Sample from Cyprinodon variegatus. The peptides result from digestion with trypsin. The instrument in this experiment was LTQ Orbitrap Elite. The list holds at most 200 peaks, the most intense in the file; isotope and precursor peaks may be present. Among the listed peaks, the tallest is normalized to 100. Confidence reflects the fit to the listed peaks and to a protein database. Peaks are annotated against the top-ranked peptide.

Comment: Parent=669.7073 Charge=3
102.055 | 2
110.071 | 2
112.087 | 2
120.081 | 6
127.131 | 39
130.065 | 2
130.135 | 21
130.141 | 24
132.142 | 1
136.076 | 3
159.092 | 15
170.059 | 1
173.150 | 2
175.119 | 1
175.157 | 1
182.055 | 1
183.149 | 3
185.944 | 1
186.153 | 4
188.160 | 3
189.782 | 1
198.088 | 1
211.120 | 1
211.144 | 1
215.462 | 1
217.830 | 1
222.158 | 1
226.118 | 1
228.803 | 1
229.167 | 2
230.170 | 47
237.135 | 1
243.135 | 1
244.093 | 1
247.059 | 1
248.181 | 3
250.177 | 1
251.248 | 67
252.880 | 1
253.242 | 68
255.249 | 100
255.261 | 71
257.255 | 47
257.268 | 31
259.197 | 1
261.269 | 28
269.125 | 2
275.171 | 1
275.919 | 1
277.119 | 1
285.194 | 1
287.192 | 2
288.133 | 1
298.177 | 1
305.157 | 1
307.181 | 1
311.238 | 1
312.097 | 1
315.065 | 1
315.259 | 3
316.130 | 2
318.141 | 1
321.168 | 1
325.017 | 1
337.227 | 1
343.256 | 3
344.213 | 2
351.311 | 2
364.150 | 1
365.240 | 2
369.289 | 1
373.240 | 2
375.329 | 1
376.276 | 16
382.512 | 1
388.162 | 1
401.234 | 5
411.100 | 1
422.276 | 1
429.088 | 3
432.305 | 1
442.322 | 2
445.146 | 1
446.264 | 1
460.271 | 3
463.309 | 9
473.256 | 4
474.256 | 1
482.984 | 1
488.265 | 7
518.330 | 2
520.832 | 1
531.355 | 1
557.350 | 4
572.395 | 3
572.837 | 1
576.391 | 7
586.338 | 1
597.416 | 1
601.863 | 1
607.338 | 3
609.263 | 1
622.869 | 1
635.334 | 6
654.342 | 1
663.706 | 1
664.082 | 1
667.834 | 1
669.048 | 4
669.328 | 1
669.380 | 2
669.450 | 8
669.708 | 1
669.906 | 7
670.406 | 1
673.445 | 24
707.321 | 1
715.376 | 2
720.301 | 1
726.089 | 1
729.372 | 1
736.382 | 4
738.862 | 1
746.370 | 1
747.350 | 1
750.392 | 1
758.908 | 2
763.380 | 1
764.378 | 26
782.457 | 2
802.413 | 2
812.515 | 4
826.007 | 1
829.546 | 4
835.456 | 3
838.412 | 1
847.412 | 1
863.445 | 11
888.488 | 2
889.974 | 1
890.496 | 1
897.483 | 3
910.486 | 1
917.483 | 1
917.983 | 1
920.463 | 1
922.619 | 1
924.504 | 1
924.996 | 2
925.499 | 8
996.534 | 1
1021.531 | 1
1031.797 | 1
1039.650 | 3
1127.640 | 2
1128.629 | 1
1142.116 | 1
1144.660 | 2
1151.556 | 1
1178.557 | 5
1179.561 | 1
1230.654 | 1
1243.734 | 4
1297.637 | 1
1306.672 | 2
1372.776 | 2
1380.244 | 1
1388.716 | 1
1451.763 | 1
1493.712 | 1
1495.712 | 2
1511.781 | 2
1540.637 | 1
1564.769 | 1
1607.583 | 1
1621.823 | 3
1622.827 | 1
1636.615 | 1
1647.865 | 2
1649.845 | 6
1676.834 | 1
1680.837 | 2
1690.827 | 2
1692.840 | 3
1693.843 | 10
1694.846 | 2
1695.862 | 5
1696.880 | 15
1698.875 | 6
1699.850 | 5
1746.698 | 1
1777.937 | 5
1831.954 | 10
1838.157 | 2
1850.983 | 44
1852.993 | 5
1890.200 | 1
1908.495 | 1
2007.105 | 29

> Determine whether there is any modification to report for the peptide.
Yes. What should be reported: a TMT 6/10/11-plex tag on the N-terminus and a TMT 6/10/11-plex tag on K13.

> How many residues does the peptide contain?
The peptide is 13 residues long.

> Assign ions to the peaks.
102.055 immonium E
112.087 immonium R-17
120.081 immonium F
127.131 tag reporter
130.135 tag reporter
130.141 tag reporter
159.092 immonium W
230.170 intact tag
259.197 a1
287.192 b1
337.227 y4^2+
373.240 a2
376.276 y1
401.234 b2
460.271 a3
463.309 y2
488.265 b3
572.837 y7^2+
576.391 y3
607.338 a4
635.334 b4
663.706 precursor-18^3+
667.834 b9^2+
669.708 precursor^3+
673.445 y4
736.382 a5
746.370 b5-18
747.350 b5-17
764.378 b5
812.515 y5-17
829.546 y5
835.456 a6
863.445 b6
1127.640 y7-17
1144.660 y7
1178.557 b8
1179.561 b8 13C
1243.734 y8
1372.776 y9
2007.105 precursor

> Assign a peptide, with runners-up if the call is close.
{"(tmt)-GNSFEVWERPLSK(tmt)": 0.99}